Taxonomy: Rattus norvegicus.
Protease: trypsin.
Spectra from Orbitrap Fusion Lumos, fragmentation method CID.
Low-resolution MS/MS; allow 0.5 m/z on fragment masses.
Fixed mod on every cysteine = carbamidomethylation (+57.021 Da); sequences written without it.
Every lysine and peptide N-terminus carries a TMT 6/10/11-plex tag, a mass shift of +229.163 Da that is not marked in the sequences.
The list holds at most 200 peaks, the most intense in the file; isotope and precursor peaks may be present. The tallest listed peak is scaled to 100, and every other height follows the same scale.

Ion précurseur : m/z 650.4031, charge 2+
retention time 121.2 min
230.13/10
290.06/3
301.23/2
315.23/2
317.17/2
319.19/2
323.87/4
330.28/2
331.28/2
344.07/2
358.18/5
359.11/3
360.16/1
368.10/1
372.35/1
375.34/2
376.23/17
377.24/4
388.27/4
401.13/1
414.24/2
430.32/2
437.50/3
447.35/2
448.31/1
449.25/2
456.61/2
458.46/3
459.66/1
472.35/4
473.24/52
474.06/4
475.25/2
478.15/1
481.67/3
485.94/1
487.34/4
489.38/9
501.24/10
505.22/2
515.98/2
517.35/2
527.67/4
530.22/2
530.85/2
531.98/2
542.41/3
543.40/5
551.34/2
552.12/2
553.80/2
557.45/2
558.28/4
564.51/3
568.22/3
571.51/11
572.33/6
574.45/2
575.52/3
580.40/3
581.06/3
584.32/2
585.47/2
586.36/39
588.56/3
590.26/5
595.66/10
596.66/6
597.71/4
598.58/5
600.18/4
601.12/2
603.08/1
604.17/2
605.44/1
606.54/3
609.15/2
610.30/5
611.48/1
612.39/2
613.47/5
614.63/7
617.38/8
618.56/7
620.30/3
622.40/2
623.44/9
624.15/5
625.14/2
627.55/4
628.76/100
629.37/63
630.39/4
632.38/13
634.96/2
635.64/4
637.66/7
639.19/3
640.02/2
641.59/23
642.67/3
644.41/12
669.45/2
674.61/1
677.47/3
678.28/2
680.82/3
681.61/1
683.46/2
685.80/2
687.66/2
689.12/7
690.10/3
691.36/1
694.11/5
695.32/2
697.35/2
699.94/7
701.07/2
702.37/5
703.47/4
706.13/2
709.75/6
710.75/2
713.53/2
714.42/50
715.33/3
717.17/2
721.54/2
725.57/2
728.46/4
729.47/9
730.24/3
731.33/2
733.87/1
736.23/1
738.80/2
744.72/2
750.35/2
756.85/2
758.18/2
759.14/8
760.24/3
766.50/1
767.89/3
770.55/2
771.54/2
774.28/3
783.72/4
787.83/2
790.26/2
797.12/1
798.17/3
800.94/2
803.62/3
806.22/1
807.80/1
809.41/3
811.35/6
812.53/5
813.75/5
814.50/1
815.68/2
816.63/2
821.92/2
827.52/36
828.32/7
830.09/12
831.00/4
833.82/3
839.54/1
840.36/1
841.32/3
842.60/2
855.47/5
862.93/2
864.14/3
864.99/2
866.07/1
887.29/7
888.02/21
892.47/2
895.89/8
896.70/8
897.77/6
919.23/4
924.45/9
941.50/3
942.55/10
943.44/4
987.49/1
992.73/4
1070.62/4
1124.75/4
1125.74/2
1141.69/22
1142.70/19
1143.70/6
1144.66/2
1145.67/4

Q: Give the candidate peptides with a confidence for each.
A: QDLPQIK
Probability correct: 98%
Competing matches: none found

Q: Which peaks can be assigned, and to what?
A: 376.23: y1 | 377.24: y1 isotope | 473.24: b2 | 474.06: b2 isotope | 489.38: y2 | 558.28: a3 | 586.36: b3 | 617.38: y3 | 641.59: parent-H2O++ | 714.42: y4 | 715.33: y4 isotope | 811.35: b5 | 827.52: y5 | 924.45: b6 | 942.55: y6 | 943.44: y6 isotope

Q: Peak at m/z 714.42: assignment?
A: The ion observed at m/z 714.42 is y4. It represents the last 4 residues (PQIK), charge 1+.